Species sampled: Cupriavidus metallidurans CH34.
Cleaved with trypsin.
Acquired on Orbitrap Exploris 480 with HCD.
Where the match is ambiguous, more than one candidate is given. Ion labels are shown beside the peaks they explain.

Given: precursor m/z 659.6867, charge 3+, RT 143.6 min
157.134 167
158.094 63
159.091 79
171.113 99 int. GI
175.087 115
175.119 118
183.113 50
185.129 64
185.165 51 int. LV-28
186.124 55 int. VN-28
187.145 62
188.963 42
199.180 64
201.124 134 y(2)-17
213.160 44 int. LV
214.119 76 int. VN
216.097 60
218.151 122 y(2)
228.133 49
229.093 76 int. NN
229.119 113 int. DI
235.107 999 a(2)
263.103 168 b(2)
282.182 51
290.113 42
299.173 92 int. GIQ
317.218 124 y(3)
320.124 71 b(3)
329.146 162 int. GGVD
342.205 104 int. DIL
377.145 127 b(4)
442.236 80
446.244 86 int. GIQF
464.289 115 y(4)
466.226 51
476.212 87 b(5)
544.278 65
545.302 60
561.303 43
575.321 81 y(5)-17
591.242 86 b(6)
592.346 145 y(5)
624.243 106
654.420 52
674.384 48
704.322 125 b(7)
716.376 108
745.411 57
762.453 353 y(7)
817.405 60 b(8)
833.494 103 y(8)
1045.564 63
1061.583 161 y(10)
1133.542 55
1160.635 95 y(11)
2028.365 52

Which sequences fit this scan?
DFGGVDILVNNAGIQFVAK - 0.99

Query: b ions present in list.
b2, b3, b4, b5, b6, b7 and b8.

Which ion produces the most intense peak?
Ion: a(2). m/z: 235.107. Corresponds to the first 2 residues (DF), charge 1+, minus CO.

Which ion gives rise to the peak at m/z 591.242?
The ion b(6) accounts for m/z 591.242: the first 6 residues (DFGGVD), charge 1+.

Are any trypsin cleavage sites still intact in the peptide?
Missed cleavages: none.